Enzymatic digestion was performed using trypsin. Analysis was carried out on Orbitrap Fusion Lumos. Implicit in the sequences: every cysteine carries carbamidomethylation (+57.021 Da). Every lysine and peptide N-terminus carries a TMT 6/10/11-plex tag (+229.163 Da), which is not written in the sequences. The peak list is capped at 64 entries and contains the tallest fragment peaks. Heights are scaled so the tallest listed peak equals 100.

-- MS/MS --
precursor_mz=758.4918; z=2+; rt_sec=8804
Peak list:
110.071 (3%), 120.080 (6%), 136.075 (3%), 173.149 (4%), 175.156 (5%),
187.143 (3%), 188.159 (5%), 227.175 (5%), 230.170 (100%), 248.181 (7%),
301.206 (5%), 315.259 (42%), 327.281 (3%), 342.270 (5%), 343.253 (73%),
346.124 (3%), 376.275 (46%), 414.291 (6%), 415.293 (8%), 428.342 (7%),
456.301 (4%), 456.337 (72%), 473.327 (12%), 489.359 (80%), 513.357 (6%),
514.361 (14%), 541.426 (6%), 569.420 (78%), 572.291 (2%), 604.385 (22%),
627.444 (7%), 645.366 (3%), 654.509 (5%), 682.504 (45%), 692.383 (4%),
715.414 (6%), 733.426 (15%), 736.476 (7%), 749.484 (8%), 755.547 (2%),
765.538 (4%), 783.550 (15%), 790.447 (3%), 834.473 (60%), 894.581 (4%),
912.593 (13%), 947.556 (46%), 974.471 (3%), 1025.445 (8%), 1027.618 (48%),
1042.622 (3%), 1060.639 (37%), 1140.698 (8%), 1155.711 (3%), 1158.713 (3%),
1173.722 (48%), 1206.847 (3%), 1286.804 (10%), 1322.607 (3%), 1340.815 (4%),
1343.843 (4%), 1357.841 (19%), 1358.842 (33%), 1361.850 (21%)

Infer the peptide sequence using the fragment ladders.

The 2+ precursor ion, m/z 758.4918, has neutral mass 1514.969 Da.

y ions read from the C-terminal end; the starting point is water plus a proton (19.018):
y1 376.275: +357.257 = K(+229.16)
y2 489.359: +113.084 = L/I
y3 604.385: +115.026 = D
y4 733.426: +129.041 = E
y5 834.473: +101.047 = T
y6 947.556: +113.083 = L/I
y7 1060.639: +113.083 = L/I
y8 1173.722: +113.083 = L/I
The whole peptide (MH+) lies 342.25 above the last y ion, matching L/I with the terminal +229.16

b fragments, read from the N-terminus, starting with one proton (1.007):
b1 343.253: +342.246 = L/I with the terminal +229.16
b2 456.337: +113.084 = L/I
b3 569.420: +113.083 = L/I
b4 682.504: +113.084 = L/I
b5 783.550: +101.046 = T
b6 912.593: +129.043 = E
b7 1027.618: +115.025 = D
b8 1140.698: +113.080 = L/I
From the final b ion to the whole peptide (MH+ minus water): 357.27 = K(+229.16)

Record: peptide ILLITEDLK, matched; mass 1514.969 Da, calculated. The mass differences alone cannot distinguish L from I.

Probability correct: 99%
Peak identities:
int. LL 227.175
intact tag 230.170
a1 315.259
b1 343.253
int. TED 346.124
y1 376.275
a2 428.342
b2 456.337
y2 489.359
a3 541.426
b3 569.420
y3 604.385
a4 654.509
b4 682.504
y4-H2O 715.414
y4 733.426
precursor-H2O^2+ 749.484
b5-H2O 765.538
b5 783.550
y5 834.473
b6-H2O 894.581
b6 912.593
y6 947.556
b7 1027.618
y7-H2O 1042.622
y7 1060.639
b8 1140.698
y8-H2O 1155.711
y8 1173.722